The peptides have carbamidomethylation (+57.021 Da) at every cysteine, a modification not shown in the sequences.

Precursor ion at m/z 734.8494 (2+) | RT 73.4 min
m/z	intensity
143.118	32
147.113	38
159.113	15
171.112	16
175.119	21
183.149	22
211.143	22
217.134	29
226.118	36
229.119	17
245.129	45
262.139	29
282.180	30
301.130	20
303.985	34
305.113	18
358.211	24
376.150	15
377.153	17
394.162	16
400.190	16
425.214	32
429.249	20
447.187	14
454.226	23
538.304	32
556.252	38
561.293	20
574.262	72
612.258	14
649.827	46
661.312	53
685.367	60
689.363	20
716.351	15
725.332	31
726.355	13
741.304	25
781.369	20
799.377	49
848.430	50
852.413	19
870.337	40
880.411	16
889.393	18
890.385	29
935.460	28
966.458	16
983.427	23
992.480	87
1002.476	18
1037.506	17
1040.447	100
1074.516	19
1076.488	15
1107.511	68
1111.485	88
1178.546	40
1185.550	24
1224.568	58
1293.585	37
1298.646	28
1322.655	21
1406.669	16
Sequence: FPLAGLEENYCR
Match confidence: 0.99
Calculated monoisotopic mass: 1467.6816 Da; Intensity explained: 31%; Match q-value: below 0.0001; Protein's organism: Bos taurus; Neutral mass: 1467.684 Da
Peaks accounted for: y_1+ = 175.12, y_4+ = 612.26, y_5+ = 741.30, y_6+ = 870.34, y_7+ = 983.43, y_8+ = 1040.45, y_9+ = 1111.49, y_9++ = 556.25, y_10+ = 1224.57, y_11++ = 661.31, b_2+ = 245.13, b_3+ = 358.21, b_4+ = 429.25, a_2+ = 217.13, internal-PLA = 282.18
Likely also present: YHTTAPQLDADGSYFLYSR/3 at m/z 735.68, with b_2+ = 301.13, y_3+ = 425.21, b_5+ = 574.26, y_5+ = 685.37, b_7+ = 799.38, y_6+ = 848.43, y_7+ = 935.46, y_8+ = 992.48, y_9+ = 1107.51, y_10+ = 1178.55, y_11+ = 1293.59, y_12+ = 1406.67

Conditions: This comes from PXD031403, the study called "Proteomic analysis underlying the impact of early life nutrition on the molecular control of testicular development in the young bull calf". The biological material was derived from Bos taurus. Recorded for this sample: material: testes parenchyma. The digestion used trypsin. These are HCD spectra acquired on Q Exactive.